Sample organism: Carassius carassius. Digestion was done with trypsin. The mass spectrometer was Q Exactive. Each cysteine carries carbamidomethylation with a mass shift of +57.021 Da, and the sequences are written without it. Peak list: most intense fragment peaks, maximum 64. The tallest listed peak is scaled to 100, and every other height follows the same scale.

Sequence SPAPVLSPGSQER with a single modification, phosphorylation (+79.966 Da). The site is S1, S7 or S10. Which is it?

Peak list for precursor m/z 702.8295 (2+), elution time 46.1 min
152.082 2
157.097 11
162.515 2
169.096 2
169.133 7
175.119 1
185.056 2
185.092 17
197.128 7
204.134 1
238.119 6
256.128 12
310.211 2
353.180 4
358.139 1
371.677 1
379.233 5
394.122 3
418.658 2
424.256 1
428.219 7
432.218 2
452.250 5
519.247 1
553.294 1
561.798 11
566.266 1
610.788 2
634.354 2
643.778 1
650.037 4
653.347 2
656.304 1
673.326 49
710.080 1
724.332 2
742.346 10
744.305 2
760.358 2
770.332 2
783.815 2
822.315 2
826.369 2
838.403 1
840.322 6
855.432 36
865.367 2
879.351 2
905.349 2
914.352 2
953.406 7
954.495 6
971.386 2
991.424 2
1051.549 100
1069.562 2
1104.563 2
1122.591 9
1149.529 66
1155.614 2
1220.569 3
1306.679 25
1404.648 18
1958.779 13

Fits S7, not S10: y4 at 519.247 and y6 at 673.326. The observation of b2 at 185.092, b3 at 256.128 and y10 at 1149.529 is consistent with S7 and inconsistent with S1. It sits on S7: SPAPVLS(ph)PGSQER.

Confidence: very strong, 99%
Ion assignments:
| m/z | ion |
|---|---|
| 157.097 | a2 |
| 169.096 | internal PA |
| 169.133 | internal PV-CO |
| 175.119 | y1 |
| 185.092 | b2 |
| 197.128 | internal PV |
| 238.119 | b3-H2O |
| 256.128 | b3 |
| 310.211 | internal PVL |
| 353.180 | b4 |
| 371.677 | y7-H3PO4++ |
| 424.256 | a5 |
| 428.219 | y8-H3PO4++ |
| 432.218 | y3 |
| 452.250 | b5 |
| 519.247 | y4 |
| 561.798 | y11-H3PO4++ |
| 566.266 | y10-H2O++ |
| 610.788 | y11++ |
| 634.354 | b7-H3PO4 |
| 656.304 | y6-NH3 |
| 673.326 | y6 |
| 742.346 | y7-H3PO4 |
| 822.315 | y7-H2O |
| 840.322 | y7 |
| 855.432 | y8-H3PO4 |
| 953.406 | y8 |
| 954.495 | y9-H3PO4 |
| 1051.549 | y10-H3PO4 |
| 1122.591 | y11-H3PO4 |
| 1149.529 | y10 |
| 1220.569 | y11 |
| 1404.648 | precursor |